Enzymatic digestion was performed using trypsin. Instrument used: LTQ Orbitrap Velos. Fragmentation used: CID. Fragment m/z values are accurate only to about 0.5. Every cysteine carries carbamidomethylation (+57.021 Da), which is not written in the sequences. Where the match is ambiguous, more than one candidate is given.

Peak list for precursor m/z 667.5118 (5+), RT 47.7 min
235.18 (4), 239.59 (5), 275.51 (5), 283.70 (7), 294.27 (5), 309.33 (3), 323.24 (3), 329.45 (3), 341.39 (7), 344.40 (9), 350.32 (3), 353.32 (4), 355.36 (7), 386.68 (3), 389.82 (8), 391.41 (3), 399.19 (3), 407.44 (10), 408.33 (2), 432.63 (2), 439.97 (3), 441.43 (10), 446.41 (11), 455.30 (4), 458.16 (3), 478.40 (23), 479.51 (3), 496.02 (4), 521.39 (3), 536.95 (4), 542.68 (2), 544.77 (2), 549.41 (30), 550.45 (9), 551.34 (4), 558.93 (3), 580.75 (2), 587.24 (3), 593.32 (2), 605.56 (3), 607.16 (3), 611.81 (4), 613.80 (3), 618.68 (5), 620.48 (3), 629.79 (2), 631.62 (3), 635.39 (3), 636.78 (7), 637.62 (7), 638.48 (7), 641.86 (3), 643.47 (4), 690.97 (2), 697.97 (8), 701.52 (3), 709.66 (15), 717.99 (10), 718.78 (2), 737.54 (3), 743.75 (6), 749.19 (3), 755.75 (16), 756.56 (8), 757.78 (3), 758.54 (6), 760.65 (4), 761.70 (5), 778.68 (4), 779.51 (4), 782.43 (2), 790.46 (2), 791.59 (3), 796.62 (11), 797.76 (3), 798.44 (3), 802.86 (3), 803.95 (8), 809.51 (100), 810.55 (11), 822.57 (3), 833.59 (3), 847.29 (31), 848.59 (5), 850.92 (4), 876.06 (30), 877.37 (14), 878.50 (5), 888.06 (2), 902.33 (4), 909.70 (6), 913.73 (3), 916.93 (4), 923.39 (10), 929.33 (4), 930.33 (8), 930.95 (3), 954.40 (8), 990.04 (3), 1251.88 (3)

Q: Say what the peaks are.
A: 631.62 is y(5); 760.65 is y(6); 809.51 is y(19)+++; 876.06 is y(21)+++; 294.27 is b(2); 407.44 is b(3); 478.40 is b(4); 549.41 is b(5); 709.66 is b(6); 796.62 is b(7); 909.70 is b(8); 923.39 is y(22)-H2O+++; 389.82 is b(7)-H2O++; 446.41 is b(8)-H2O++; 408.33 is b(3) 13C; 479.51 is b(4) 13C; 550.45 is b(5) 13C; 797.76 is b(7) 13C

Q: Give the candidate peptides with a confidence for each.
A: {"RHLAACSLCDFCSLKLEQCHSETNLQR": "very high, 99%"}

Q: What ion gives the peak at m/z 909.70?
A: What appears at m/z 909.70 is b(8), namely the first 8 residues (RHLAACSL), charge 1+.